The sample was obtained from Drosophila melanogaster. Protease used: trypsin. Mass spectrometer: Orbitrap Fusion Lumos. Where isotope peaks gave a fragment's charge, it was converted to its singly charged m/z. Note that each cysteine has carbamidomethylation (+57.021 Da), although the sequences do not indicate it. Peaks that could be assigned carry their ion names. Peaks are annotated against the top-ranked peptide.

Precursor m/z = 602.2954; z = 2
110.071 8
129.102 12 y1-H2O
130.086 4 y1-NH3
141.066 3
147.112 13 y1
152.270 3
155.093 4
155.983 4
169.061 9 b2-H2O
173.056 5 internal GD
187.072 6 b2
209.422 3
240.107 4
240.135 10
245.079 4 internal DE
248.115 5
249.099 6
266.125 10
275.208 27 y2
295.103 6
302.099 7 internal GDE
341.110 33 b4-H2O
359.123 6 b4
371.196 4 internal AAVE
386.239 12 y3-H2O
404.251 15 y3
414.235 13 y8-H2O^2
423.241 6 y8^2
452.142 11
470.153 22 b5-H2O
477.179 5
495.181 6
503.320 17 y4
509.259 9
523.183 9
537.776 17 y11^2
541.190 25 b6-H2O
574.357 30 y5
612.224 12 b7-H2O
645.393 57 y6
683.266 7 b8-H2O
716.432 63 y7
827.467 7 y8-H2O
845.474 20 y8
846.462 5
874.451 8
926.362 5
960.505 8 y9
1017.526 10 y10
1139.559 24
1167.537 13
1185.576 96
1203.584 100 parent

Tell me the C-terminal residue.
Lysine, written K.

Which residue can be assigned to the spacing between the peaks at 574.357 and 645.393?
A gap of 71.036 fits alanine (A), residue mass 71.037.

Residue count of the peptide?
12 amino acid residues.

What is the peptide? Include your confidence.
EGGDEAAAVEKK 99%

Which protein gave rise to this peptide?
A-kinase anchor protein 200 (Akap200, Q9VLL3), residues 52 to 63.